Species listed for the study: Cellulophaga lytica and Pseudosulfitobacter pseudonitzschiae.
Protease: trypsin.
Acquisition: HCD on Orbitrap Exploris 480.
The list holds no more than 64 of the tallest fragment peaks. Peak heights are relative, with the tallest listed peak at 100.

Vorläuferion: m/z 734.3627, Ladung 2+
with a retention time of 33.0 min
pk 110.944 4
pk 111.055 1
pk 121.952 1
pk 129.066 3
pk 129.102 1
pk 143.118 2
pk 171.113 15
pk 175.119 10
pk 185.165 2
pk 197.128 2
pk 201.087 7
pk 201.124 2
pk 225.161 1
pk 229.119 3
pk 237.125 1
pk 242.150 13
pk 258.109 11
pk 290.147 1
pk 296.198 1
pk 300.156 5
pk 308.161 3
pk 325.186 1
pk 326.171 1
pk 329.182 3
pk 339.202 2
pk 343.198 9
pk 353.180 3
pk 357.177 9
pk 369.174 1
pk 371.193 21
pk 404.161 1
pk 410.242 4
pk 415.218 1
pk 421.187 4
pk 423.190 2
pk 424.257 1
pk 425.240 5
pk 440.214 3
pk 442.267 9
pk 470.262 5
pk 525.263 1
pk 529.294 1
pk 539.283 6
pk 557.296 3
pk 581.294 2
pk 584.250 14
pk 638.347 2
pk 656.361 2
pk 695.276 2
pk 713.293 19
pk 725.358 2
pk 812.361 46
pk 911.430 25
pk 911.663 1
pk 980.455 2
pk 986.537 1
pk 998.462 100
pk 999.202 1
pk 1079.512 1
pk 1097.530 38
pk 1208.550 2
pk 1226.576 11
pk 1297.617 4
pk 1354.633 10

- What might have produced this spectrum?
  LGAEVSVVEYMDR (confidence 99%)

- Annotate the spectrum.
  998.46: y8 | 812.36: y6 | 1097.53: y9 | 911.43: y7 | 371.19: b4 | 713.29: y5 | 171.11: b2 | 584.25: y4 | 242.15: b3 | 258.11: internal GAE | 1226.58: y10 | 175.12: y1 | 1354.63: y12 | 343.20: a4 | 357.18: internal GAEV | 442.27: a5 | 201.09: internal AE | 539.28: b6-H2O | 470.26: b5 | 300.16: internal AEV | 1297.62: y11 | 421.19: y3 | 129.07: internal GA | 557.30: b6 | 353.18: b4-H2O | 229.12: internal EV | 980.46: y8-H2O | 638.35: b7-H2O | 656.36: b7 | 143.12: a2 | 695.28: y5-H2O | 201.12: internal EV-CO | 725.36: parent-H2O++ | 290.15: y2 | 415.22: internal EVSV | 404.16: y3-NH3 | 1079.51: y9-H2O

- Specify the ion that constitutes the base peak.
  m/z 998.462 represents y8, namely the last 8 residues (SVVEYMDR), charge 1+.

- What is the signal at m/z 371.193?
  m/z 371.193 = b4; the first 4 residues (LGAE), charge 1+.

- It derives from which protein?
  Dihydrolipoyl dehydrogenase (Celly_3023, F0RCV8, Cellulophaga lytica), residues 217 to 229.